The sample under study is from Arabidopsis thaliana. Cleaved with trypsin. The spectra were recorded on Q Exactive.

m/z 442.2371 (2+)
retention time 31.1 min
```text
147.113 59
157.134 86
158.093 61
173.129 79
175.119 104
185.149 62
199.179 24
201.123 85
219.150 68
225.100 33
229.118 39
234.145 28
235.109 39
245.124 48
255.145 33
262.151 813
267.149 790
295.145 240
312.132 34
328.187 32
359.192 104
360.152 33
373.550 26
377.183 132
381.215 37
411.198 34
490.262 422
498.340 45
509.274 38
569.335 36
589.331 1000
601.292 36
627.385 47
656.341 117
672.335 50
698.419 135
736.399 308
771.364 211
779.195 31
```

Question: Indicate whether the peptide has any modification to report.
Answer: No modification to report.

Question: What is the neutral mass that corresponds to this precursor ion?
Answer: 882.460 Da, i.e. (m/z − 1.00728) × 2.

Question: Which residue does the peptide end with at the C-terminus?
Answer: Arginine [R].

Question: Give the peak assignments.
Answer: 589.33 -> y5 | 262.15 -> y2 | 267.15 -> a2 | 490.26 -> y4 | 736.40 -> y6 | 295.15 -> b2 | 175.12 -> y1 | 201.12 -> int LD-28 | 158.09 -> y1-17 | 245.12 -> y2-17 | 229.12 -> int LD | 360.15 -> y3-17 | 328.19 -> int VLD

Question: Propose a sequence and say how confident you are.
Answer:
1) FFVLDSR (99%)